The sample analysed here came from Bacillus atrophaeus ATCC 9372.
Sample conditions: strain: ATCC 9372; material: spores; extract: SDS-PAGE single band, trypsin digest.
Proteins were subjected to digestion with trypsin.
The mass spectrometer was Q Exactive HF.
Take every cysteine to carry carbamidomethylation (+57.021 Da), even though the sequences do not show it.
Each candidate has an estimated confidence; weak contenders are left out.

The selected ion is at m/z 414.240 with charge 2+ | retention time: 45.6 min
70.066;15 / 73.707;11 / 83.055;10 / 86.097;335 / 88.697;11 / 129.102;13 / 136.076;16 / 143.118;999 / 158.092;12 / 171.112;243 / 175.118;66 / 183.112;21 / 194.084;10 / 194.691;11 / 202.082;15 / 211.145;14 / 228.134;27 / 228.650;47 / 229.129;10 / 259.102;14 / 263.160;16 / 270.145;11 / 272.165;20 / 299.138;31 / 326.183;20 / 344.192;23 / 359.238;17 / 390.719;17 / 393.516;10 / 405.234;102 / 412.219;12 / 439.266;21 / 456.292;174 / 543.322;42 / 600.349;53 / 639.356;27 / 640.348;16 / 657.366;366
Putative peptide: GLGGSPLAR
Match confidence: high, 99%
Mods: none; Calculated mass: 826.4661 Da; Share of listed intensity explained: 91%; Protein match: Bifunctional cytochrome P450/NADPH--P450 reductase (BATR1942_01195, A0ABN3Z921); Position in protein: 661-669; Organism: Bacillus atrophaeus; Measured neutral mass: 826.465 Da
Explained peaks: 143.118 [a2] | 657.366 [y7] | 86.097 [immonium L/I] | 171.112 [b2] | 456.292 [y4] | 405.234 [parent-H2O^2] | 175.118 [y1] | 600.349 [y6] | 228.650 [y4^2] | 543.322 [y5] | 639.356 [y7-H2O] | 228.134 [b3] | 439.266 [y4-NH3] | 272.165 [y5^2] | 359.238 [y3] | 263.160 [y5-H2O^2] | 202.082 [GGS internal] | 70.066 [immonium P] | 211.145 [PL internal] | 158.092 [y1-NH3] | 229.129 [y2-NH3]